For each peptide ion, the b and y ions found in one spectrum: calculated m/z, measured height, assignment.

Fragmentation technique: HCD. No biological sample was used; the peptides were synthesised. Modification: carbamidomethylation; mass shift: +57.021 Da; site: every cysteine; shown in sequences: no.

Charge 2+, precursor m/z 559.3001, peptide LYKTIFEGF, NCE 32
166.086 (999) <y1>; 223.108 (699) <y2>; 277.155 (90) <b2>
352.150 (50) <y3>; 405.250 (60) <b3>; 499.219 (70) <y4>
506.297 (180) <b4>; 612.303 (20) <y5>; 713.350 (20) <y6>
766.450 (90) <b6>; 841.445 (460) <y7>; 895.492 (80) <b7>
952.514 (50) <b8>; 1004.509 (150) <y8>

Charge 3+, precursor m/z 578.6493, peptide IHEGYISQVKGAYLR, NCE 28
175.119 (31) <y1>; 251.150 (418) <b2>; 354.214 (61) <y6(2+)>
380.193 (122) <b3>; 403.748 (20) <y7(2+)>; 451.266 (20) <y3>
467.777 (10) <y8(2+)>; 511.293 (82) <y9(2+)>; 522.303 (20) <y4>
567.835 (71) <y10(2+)>; 578.311 (51) <b10(2+)>; 579.325 (999) <y5>
600.278 (51) <b5>; 649.367 (41) <y11(2+)>; 677.878 (296) <y12(2+)>
707.420 (163) <y6>; 713.362 (41) <b6>; 742.399 (714) <y13(2+)>
800.394 (10) <b7>; 806.488 (61) <y7>; 810.928 (41) <y14(2+)>
928.452 (31) <b8>; 934.547 (20) <y8>; 1021.579 (61) <y9>
1027.521 (31) <b9>

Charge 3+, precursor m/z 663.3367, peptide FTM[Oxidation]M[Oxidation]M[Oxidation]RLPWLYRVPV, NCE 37
118.086 (30) <y1>; 215.139 (539) <y2>; 249.123 (260) <b2>
314.207 (40) <y3>; 396.159 (60) <b3>; 423.669 (200) <b6(2+)>
470.309 (140) <y4>; 480.211 (60) <b7(2+)>; 515.298 (100) <y8(2+)>
633.372 (789) <y5>; 649.890 (170) <y10(2+)>; 723.408 (210) <y11(2+)>
746.456 (929) <y6>; 796.926 (100) <y12(2+)>; 846.331 (50) <b6>
870.443 (70) <y13(2+)>; 920.967 (50) <y14(2+)>; 932.535 (460) <y7>
959.415 (80) <b7>; 1029.588 (999) <y8>; 1142.672 (110) <y9>

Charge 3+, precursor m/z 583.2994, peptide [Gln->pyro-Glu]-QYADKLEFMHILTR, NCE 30
175.119 (100) <y1>; 251.671 (20) <y4(2+)>; 275.103 (70) <b2>
276.167 (100) <y2>; 320.200 (719) <y5(2+)>; 346.140 (70) <b3>
385.721 (150) <y6(2+)>; 389.251 (769) <y3>; 459.255 (270) <y7(2+)>
461.167 (40) <b4>; 502.335 (999) <y4>; 523.776 (210) <y8(2+)>
580.318 (579) <y9(2+)>; 589.262 (30) <b5>; 623.782 (490) <b10(2+)>
639.394 (659) <y5>; 644.366 (300) <y10(2+)>; 680.324 (110) <b11(2+)>
701.879 (200) <y11(2+)>; 736.866 (20) <b12(2+)>; 737.398 (160) <y12(2+)>
770.434 (120) <y6>; 787.390 (10) <b13(2+)>; 831.388 (210) <b7>
917.503 (90) <y7>; 978.457 (200) <b8>; 1046.545 (50) <y8>
1109.497 (230) <b9>; 1159.629 (30) <y9>; 1246.556 (30) <b10>

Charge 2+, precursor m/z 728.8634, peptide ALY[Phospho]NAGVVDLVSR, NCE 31
175.119 (50) <y1>; 185.128 (200) <b2>; 262.151 (170) <y2>
361.219 (100) <y3>; 428.158 (300) <b3>; 474.303 (230) <y4>
542.201 (150) <b4>; 589.330 (280) <y5>; 613.238 (220) <b5>
670.260 (50) <b6>; 688.399 (569) <y6>; 693.345 (20) <y12(2+)>
769.328 (40) <b7>; 787.467 (170) <y7>; 844.489 (999) <y8>
915.526 (350) <y9>; 983.423 (10) <b9>; 1029.569 (350) <y10>
1272.598 (280) <y11>